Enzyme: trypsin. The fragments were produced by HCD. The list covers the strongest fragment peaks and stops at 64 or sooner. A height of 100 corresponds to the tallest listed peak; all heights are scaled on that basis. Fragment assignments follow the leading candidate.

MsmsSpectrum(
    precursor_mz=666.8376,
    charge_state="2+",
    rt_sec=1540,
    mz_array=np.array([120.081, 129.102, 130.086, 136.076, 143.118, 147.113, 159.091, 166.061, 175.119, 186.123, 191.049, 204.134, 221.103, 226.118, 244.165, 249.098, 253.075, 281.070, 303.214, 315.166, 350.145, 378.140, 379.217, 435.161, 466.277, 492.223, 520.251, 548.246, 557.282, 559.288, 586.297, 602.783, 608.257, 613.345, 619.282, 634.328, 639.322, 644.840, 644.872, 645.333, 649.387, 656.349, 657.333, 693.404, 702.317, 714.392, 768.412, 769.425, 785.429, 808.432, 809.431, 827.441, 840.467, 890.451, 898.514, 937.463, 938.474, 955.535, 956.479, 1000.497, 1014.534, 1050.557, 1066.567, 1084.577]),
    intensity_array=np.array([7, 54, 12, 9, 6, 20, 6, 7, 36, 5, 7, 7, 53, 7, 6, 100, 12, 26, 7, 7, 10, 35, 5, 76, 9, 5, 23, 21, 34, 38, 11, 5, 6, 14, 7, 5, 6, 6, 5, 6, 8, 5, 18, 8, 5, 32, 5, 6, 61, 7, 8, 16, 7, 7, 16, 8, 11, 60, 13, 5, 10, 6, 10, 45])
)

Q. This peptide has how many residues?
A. Residue count: 11.

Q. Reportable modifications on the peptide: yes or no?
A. Yes, it has cyclisation to pyroglutamate on the N-terminus.

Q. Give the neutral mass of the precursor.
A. 1331.661 Da, i.e. (m/z − 1.00728) × 2.

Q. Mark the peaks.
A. b2 249.10; b4 435.16; y6 785.43; y8 955.54; y1-H2O 129.10; a2 221.10; y9 1084.58; b3 378.14; y5 714.39; a5 520.25; b5 548.25; y1 147.11; y7 898.51; y4 613.35; y1-NH3 130.09; a3 350.15; y9-H2O 1066.57; immonium Y 136.08; y3 466.28; immonium F 120.08; b6 619.28; y2 303.21; b7-H2O 702.32

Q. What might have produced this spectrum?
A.
- [-17.0265]-QHEGLATFYRK: confident

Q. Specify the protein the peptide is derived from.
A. 2',5'-phosphodiesterase 12 (PDE12, Q6L8Q7), residues 378 to 388.